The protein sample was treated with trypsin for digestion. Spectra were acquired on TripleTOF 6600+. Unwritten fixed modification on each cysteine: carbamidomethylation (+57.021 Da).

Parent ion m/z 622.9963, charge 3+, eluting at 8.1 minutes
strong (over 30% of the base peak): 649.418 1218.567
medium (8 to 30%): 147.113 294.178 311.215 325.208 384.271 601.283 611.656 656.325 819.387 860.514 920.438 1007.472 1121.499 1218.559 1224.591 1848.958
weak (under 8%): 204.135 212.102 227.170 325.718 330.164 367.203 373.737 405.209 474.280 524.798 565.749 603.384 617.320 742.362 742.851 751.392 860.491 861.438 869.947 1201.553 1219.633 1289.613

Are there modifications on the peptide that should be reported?
No modifications to list.

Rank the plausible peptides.
RKVPPAPNSTYTSTYGK
Chance of being right: 99%

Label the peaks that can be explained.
[(147.113, "y1"), (204.135, "y2"), (212.102, "internal-PN"), (325.208, "b6^2"), (367.203, "y3"), (373.737, "b7^2"), (384.271, "b3"), (474.280, "b9^2"), (524.798, "b10^2"), (601.283, "y11-17^2"), (617.320, "precursor-17^3"), (649.418, "b6"), (656.325, "y6"), (742.362, "y14^2"), (819.387, "y7"), (860.514, "b8"), (920.438, "y8"), (1007.472, "y9"), (1121.499, "y10"), (1201.553, "y11-17"), (1218.567, "y11"), (1289.613, "y12")]

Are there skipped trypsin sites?
2, C-terminal to R1 and K2.